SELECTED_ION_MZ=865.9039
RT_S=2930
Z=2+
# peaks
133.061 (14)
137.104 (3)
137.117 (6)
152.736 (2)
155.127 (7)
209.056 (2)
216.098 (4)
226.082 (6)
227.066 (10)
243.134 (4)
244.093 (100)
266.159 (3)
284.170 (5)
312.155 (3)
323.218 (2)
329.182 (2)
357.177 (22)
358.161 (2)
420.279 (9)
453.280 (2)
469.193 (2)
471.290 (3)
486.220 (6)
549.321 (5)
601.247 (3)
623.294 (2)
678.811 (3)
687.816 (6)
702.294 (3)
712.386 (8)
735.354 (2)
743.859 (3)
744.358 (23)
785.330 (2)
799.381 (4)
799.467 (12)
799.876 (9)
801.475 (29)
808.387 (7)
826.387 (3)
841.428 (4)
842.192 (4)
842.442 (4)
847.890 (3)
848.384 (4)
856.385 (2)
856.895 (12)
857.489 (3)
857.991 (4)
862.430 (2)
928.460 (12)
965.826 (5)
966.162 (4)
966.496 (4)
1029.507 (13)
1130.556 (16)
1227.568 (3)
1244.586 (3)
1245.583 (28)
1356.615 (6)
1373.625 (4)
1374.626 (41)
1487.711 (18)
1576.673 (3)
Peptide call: DQIEDTTSEYEK(+8)EK(+8) [secure]
Mods: a heavy SILAC label on K12 and a heavy SILAC label on K14; Formula: C59[13C]12H111N13[15N]4O32; Calculated mass: 1729.7865 Da; Precursor error: +3.9 ppm; Bond coverage: 13 of 13; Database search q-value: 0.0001; From protein: Heat shock protein 60A (Hsp60A, O02649); Order not shown by the fragments: none
Peak annotations: 137.117 [y1-H2O]; 155.127 [y1]; 216.098 [a2]; 226.082 [b2-H2O]; 227.066 [b2-NH3]; 243.134 [IE internal]; 244.093 [b2]; 266.159 [y2-H2O]; 284.170 [y2]; 329.182 [a3]; 357.177 [b3]; 358.161 [IED internal]; 420.279 [y3]; 469.193 [b4-NH3]; 486.220 [b4]; 549.321 [y4]; 601.247 [b5]; 623.294 [y10²⁺]; 678.811 [y11-H2O²⁺]; 687.816 [y11²⁺]; 702.294 [b6]; 712.386 [y5]; 735.354 [y12-H2O²⁺]; 744.358 [y12²⁺]; 785.330 [b7-H2O]; 799.381 [y13-H2O²⁺]; 799.876 [y13-NH3²⁺]; 808.387 [y13²⁺]; 841.428 [y6]; 856.895 [prec-H2O²⁺]; 928.460 [y7]; 1029.507 [y8]; 1130.556 [y9]; 1227.568 [y10-H2O]; 1245.583 [y10]; 1356.615 [y11-H2O]; 1374.626 [y11]; 1487.711 [y12]; 1576.673 [b13]

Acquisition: Organism: Drosophila melanogaster. Conditions of this sample: strain: S2R+; material: cells; silac mix: Hakai knockdown (heavy) vs lacZ control knockdown (light), forward. Digestion enzyme: trypsin. Data were collected with HCD fragmentation on Q Exactive Plus.